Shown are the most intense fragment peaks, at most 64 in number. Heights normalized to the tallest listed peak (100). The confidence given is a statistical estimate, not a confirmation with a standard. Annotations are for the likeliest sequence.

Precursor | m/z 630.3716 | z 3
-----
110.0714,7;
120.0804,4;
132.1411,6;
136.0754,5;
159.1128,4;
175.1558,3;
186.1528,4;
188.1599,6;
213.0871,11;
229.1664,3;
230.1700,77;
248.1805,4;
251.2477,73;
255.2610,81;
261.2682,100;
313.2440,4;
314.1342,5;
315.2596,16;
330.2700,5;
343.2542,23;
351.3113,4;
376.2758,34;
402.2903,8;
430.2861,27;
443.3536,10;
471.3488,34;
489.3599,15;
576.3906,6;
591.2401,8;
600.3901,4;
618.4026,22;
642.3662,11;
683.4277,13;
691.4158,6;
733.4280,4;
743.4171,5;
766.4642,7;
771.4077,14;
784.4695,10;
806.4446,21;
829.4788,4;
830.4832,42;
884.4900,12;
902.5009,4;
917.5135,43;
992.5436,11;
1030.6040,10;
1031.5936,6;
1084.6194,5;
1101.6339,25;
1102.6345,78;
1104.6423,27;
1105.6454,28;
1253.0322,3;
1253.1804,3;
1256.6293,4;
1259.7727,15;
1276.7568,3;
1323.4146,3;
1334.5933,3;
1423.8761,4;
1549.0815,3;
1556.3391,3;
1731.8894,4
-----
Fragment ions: 376.2758 y1 +K(tmt), 489.3599 y2 +I, 576.3906 y3 +S, 691.4158 y4 +D, 806.4446 y5 +D, 992.5436 y7 +SV, 471.3488 b2 +K(tmt)I, 683.4277 b4 +PD, 784.4695 b5 +T, 766.4642 b5-H2O, 330.2700 a1, 443.3536 a2, 230.1700 cleaved tag
Interpretation: K(tmt)IPDTISVDDSIK(tmt)
Assignment confidence: good
Close rivals: none in contention
Precursor mass error: +0.4 ppm | Share of listed intensity explained: 24% | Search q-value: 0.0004 | Source protein: Cytochrome c oxidase subunit 5b (MGAL_10B081062, A0A8B6G2D2) | Organism: Mytilus galloprovincialis | Measured neutral mass: 1888.093 Da

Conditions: Derived from Mytilus galloprovincialis. Sample conditions: run type: fraction series; material: gills; mixed conditions: control, solvent control (acetone) and TDCPP 10 µg/L at 7 and 28 days; extract: high pH reversed-phase peptide fraction; fraction: fraction 4. The proteins were cleaved with trypsin. The experiment used LTQ Orbitrap Elite as its mass spectrometer.